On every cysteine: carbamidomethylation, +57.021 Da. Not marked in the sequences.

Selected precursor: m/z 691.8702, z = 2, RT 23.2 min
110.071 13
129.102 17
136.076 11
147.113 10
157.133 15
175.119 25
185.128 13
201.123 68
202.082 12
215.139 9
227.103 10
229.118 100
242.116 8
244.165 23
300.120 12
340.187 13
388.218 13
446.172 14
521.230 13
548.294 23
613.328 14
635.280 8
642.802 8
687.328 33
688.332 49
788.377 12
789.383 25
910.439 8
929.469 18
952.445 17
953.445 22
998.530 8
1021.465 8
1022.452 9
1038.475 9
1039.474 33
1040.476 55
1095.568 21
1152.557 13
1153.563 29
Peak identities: 147.113 [y1 +K] | 244.165 [y2 +P] | 613.328 [y6] | 998.530 [y10] | 1095.568 [y11 +P] | 548.294 [y11^2] | 129.102 [y1-H2O]
Possible identities:
* SSLPGSLQGPSQPK (90%)
Mods: none
Chemical formula: C59H99N17O21
Error: +4.1 ppm
Share of listed intensity explained: 14%
Cleavages seen: 5 of 13
Order taken from the database: S1-L3, G5-Q8, G9-Q12
Another precursor seems to contribute: VEISYTPSDGSPK/2 at m/z 690.34, with 229.118 [b2] | 388.218 [y4] | 687.328 [y7] | 788.377 [y8] | 1038.475 [y10]

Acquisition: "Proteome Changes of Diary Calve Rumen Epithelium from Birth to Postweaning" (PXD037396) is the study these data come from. The specimen is from Bos taurus. Conditions of this sample: strain: Holstein; material: rumen epithelium. The proteins had been digested by trypsin. Fragmentation by HCD; spectra measured on Q Exactive HF.